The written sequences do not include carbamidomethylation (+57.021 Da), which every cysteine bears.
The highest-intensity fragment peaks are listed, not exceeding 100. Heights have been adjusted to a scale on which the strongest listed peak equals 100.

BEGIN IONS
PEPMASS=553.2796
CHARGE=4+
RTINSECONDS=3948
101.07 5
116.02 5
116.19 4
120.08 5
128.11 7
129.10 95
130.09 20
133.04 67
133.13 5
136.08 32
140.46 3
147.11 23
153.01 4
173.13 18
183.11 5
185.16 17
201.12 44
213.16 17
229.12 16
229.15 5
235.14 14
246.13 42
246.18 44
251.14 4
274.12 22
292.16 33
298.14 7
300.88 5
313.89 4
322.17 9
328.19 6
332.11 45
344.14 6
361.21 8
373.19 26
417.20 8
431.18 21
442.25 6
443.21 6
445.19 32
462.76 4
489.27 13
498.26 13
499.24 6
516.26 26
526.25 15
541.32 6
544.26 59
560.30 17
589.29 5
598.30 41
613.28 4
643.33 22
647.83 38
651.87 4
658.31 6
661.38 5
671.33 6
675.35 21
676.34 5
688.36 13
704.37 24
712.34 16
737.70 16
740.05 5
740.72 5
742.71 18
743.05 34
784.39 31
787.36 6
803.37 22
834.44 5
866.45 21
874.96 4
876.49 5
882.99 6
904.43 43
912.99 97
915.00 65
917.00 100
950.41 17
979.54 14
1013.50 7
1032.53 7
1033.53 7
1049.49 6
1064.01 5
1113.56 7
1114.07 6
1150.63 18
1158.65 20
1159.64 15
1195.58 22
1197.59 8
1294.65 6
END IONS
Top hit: VTDDLVCLVYKTDQAQDVK - near certain, 99%
Mods: only the fixed ones
Molecular formula: C95H156N24O34S
Error: -2.0 ppm
Intensity explained: 50%
Peaks accounted for:
ion	m/z
y1-H2O	129.10
imm. C(cam)	133.04
b5	544.26
internal TDD	332.11
y2	246.18
b2	201.12
y8	904.43
y10++	598.30
y11++	647.83
internal TDDL	445.19
imm. Y	136.08
y13++	784.39
a5	516.26
internal LVC	373.19
y1	147.11
b6	643.33
y10	1195.58
b4	431.18
y1-NH3	130.09
a2	173.13
y5	560.30
b5-H2O	526.25
y6	688.36
y4	489.27
y3	361.21
y9 isotope	1033.53
y9	1032.53
b3-H2O	298.14
internal DLV	328.19
y6-NH3	671.33
y11	1294.65
internal DDL	344.14
b2-H2O	183.11
y10-H2O++	589.29
y2-NH3	229.15
imm. Q	101.07

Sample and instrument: Species sampled: Homo sapiens. Sample conditions: extract: whole proteome; method: triplex SILAC (light/medium/heavy), basic reversed-phase fractionation, Q Exactive; silac mix: light lenalidomide 1 uM, medium lenalidomide 10 uM, heavy DMSO; fraction: 10. The digestion used trypsin. Fragmentation was carried out by HCD.